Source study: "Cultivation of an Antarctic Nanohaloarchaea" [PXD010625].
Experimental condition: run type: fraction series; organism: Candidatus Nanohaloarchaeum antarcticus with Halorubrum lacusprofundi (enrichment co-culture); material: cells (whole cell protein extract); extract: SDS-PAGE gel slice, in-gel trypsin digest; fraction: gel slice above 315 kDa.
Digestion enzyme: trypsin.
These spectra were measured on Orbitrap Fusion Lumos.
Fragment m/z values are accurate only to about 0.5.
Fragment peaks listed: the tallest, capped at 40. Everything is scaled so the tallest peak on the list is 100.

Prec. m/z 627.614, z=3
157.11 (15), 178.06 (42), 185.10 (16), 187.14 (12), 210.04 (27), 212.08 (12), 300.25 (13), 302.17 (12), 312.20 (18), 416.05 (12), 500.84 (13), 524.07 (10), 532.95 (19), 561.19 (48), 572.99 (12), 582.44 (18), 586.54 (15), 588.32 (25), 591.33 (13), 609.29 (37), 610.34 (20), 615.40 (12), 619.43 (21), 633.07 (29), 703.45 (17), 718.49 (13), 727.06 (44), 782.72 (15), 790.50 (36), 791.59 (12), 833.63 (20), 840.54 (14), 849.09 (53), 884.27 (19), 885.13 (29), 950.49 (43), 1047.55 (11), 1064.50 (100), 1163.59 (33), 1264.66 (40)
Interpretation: LADEGMTVNC[Carbamidomethyl]SDYLHR, 99%
Elemental formula: C77H121N23O28S2 | Theoretical neutral mass: 1879.8193 Da | Explained intensity: 55% | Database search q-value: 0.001 | Order taken from the database: G5-M6, Y13-L14, H15-R16
Ion assignments:
157.11 15 unknown
178.06 42 unknown
185.10 16 b(2)
187.14 12 unknown
210.04 27 unknown
212.08 12 unknown
300.25 13 b(3)
302.17 12 unknown
312.20 18 y(2)
416.05 12 unknown
500.84 13 unknown
524.07 10 unknown
532.95 19 y(8)^2
561.19 48 unknown
572.99 12 unknown
582.44 18 y(9)^2
586.54 15 unknown
588.32 25 y(4)
591.33 13 unknown
609.29 37 unknown
610.34 20 unknown
615.40 12 unknown
619.43 21 unknown
633.07 29 y(10)^2
703.45 17 y(5)
718.49 13 b(7) or y(12)-NH3^2
727.06 44 y(12)^2
782.72 15 unknown
790.50 36 y(6)
791.59 12 unknown
833.63 20 unknown
840.54 14 unknown
849.09 53 y(14)^2
884.27 19 y(15)^2
885.13 29 unknown
950.49 43 y(7)
1047.55 11 unknown
1064.50 100 y(8)
1163.59 33 y(9)
1264.66 40 y(10)